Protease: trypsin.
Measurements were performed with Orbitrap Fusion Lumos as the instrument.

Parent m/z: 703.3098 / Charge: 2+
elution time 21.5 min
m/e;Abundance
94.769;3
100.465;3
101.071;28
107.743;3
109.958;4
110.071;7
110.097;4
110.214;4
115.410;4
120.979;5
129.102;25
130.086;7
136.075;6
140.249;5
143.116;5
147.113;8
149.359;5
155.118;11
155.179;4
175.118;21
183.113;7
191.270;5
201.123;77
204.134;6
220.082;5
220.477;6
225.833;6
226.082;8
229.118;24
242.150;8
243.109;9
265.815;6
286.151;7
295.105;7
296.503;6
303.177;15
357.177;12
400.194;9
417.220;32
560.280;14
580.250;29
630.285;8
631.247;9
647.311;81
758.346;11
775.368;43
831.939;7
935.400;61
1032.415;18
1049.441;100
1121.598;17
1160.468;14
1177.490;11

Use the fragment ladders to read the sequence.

Precursor: m/z 703.3098; charge: 2+; neutral mass: 1404.605 Da.

Take water plus a proton (19.018) as the start and read the y series from the C-terminus:
y1 175.118: +156.100 = R
y2 303.177: +128.059 = Q
y3 417.220: +114.043 = N
y4 560.280: +143.060 = E(+14.02)
y5 647.311: +87.031 = S
y6 775.368: +128.057 = Q
y7 935.400: +160.032 = C(+57.02)
y8 1049.441: +114.041 = N
y9 1177.490: +128.049 = Q
Delta (MH+ - last y): 228.12 = perhaps D + L/I, or E + V (order unknown)

Reading the b ions from the N-terminus, with a proton (1.007) as the start:
b2 229.118: +228.111 = perhaps D + L/I, or E + V, or M + P (order unknown)
b3 357.177: +128.059 = Q
b5 631.247: +274.070 = perhaps C(+57.02) + N (order unknown)

Combined: (228.111 Da)QNC(+57.02)QSE(+14.02)NQR. These steps give only the mass of each gap.

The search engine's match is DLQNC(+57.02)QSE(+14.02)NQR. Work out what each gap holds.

- DL: calculated 228.111, observed 228.111
Peptide mass: 1404.605 Da (calculated).

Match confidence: probable
Matched peaks: y8 1049.441, y5 647.311, a2 201.123, y7 935.400, y6 775.368, y3 417.220, y9-H2O 2+ 580.250, imm Q 101.071, b2 229.118, y1 175.118, y8-NH3 1032.415, y2 303.177, y4 560.280, y9-NH3 1160.468, b3 357.177, y6-NH3 758.346, y9 1177.490, int(QN) 243.109, y3-NH3 400.194, b5 631.247, int(LQ) 242.150, y5-NH3 630.285, y2-NH3 286.151